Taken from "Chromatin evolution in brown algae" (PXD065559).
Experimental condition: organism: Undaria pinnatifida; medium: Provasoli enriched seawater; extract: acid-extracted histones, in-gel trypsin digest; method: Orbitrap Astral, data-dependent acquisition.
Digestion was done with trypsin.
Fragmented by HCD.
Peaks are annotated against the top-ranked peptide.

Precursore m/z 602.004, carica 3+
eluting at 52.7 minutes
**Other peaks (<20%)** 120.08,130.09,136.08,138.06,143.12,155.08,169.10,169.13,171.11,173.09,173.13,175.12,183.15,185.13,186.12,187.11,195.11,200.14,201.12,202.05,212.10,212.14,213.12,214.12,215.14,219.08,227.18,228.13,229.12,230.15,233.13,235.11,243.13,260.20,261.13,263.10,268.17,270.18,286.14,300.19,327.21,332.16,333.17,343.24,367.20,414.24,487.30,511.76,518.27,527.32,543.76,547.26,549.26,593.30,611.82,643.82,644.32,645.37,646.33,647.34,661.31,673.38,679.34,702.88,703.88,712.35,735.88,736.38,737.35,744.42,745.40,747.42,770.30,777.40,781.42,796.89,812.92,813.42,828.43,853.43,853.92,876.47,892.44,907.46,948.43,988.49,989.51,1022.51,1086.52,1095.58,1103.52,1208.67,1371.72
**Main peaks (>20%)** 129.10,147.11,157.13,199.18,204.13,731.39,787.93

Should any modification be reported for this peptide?
None.

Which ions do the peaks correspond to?
129.10	y1-H2O
130.09	y1-NH3
136.08	Imm-Y
147.11	y1
186.12	y2-H2O
187.11	y2-NH3
204.13	y2
212.14	b2-H2O
213.12	b2-NH3
230.15	b2
286.14	int LGD
343.24	b3
367.20	y3
414.24	int KLGD
645.37	y11(2+)
702.88	y12(2+)
731.39	y13(2+)
787.93	y14(2+)
907.46	y8

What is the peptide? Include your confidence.
TKLGDILRPLNSEYGK, probability 99%